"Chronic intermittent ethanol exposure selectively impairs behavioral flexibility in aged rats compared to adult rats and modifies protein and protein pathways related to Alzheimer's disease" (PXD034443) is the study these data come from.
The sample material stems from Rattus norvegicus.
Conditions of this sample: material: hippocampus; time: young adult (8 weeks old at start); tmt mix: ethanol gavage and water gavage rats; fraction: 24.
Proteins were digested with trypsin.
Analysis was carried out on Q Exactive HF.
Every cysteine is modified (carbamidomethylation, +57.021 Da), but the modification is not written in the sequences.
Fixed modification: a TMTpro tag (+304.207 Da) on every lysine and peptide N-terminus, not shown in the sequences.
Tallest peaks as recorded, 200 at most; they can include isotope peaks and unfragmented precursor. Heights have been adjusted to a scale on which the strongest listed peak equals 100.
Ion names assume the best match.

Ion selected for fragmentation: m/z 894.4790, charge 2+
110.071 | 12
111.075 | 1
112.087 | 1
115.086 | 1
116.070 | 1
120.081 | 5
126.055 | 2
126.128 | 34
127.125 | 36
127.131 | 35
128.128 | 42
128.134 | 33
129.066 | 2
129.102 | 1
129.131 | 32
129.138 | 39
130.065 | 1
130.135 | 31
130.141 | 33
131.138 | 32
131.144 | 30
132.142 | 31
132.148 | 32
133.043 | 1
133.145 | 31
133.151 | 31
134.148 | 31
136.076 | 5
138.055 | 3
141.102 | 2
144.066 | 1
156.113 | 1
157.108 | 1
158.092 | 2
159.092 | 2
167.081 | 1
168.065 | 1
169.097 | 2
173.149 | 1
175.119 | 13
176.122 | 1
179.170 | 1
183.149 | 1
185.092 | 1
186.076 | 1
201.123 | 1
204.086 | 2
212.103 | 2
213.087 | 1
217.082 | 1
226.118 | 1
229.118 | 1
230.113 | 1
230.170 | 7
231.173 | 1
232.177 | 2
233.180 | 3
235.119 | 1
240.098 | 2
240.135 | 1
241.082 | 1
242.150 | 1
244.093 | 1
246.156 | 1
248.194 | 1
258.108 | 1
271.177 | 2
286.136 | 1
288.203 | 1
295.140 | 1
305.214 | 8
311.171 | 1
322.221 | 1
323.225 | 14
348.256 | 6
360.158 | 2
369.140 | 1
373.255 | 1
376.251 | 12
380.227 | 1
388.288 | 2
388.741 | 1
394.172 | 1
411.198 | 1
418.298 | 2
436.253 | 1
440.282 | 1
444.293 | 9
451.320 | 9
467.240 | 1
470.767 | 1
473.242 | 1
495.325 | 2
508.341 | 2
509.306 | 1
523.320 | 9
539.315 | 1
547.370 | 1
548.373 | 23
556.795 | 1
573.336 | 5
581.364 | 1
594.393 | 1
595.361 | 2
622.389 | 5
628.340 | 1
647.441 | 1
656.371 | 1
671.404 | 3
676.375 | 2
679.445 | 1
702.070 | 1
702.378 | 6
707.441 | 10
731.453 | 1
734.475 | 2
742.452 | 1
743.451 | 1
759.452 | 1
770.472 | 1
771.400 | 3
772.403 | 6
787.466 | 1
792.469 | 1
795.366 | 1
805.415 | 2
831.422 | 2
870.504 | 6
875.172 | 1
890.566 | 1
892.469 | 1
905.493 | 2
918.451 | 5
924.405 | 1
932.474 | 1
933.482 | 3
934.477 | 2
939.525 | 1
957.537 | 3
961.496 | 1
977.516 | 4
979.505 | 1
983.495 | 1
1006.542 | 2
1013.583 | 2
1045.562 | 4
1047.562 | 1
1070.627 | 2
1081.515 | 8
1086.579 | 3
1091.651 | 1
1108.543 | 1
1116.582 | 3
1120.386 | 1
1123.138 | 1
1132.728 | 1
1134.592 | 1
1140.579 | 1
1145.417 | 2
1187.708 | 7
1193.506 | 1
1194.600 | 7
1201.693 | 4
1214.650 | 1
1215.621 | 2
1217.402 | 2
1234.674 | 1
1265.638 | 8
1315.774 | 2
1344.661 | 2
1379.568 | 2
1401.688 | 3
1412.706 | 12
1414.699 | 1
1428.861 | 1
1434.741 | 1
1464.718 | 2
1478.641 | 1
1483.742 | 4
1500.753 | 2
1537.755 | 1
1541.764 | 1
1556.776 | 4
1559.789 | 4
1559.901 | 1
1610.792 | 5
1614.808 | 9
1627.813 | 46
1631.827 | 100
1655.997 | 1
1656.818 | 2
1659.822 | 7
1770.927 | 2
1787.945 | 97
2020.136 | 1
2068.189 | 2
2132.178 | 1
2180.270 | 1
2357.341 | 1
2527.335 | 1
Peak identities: 175.119 (y1 +R); 288.203 (y2 +L); 444.293 (y4 +GV); 573.336 (y5 +E); 702.378 (y6 +E); 831.422 (y7 +E); 918.451 (y8 +S); 1081.515 (y9 +Y); 1194.600 (y10 +L); 1265.638 (y11 +A); 1412.706 (y12 +F); 376.251 (b1 +A); 523.320 (b2 +F); 707.441 (b4 +AL); 870.504 (b5 +Y); 957.537 (b6 +S); 1086.579 (b7 +E); 1215.621 (b8 +E); 1344.661 (b9 +E); 1401.688 (b10 +G); 1500.753 (b11 +V); 157.108 (y1-H2O); 158.092 (y1-NH3); 271.177 (y2-NH3); 939.525 (b6-H2O); 348.256 (a1); 495.325 (a2); 679.445 (a4); 1787.945 (parent); 112.087 (imm R-NH3); 120.081 (imm F); 136.076 (imm Y); 305.214 (cleaved tag); 126.128 (reporter ion); 127.125 (reporter ion); 127.131 (reporter ion); 128.128 (reporter ion); 128.134 (reporter ion); 129.131 (reporter ion); 129.138 (reporter ion); 130.135 (reporter ion); 130.141 (reporter ion); 131.138 (reporter ion); 131.144 (reporter ion); 132.142 (reporter ion); 132.148 (reporter ion); 133.145 (reporter ion); 133.151 (reporter ion); 134.148 (reporter ion); 176.122 (y1 isotope)
Top hit: AFALYSEEEGVLR
Confidence in the match: firm
Modified residues: only the fixed ones
Formula: C75[13C]7H127N17[15N]2O25
Calculated monoisotopic mass: 1786.9426 Da
Error: +0.5 ppm
Intensity explained: 65%
Backbone bonds with an ion: 12 of 12
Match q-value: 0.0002
Organism: Rattus norvegicus
Precursor neutral mass: 1786.943 Da
Order taken from the database: none